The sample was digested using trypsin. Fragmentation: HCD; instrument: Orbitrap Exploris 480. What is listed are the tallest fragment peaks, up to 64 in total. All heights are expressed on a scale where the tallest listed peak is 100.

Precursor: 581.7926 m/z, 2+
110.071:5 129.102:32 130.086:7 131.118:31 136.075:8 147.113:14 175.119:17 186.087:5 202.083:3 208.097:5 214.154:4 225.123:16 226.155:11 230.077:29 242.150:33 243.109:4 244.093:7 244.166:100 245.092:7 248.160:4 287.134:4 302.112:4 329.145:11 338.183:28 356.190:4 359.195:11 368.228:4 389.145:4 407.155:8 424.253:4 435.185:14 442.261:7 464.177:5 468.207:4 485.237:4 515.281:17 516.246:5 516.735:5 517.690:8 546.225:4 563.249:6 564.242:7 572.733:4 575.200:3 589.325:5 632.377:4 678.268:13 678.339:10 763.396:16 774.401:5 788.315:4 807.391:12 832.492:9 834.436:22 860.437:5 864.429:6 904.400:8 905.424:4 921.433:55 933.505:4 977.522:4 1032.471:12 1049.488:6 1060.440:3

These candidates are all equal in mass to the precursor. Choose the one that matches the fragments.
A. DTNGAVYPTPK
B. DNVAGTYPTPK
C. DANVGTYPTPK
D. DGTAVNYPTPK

Answer: B (DNVAGTYPTPK).

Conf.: almost certain
Peak assignments:
147.113 → y(1) +K
244.166 → y(2) +P
442.261 → y(4) +PT
763.396 → y(7) +GTY
834.436 → y(8) +A
933.505 → y(9) +V
230.077 → b(2) +DN
329.145 → b(3) +V
129.102 → y(1)-H2O
130.086 → y(1)-NH3
226.155 → y(2)-H2O
424.253 → y(4)-H2O
202.083 → a(2)
136.075 → immonium Y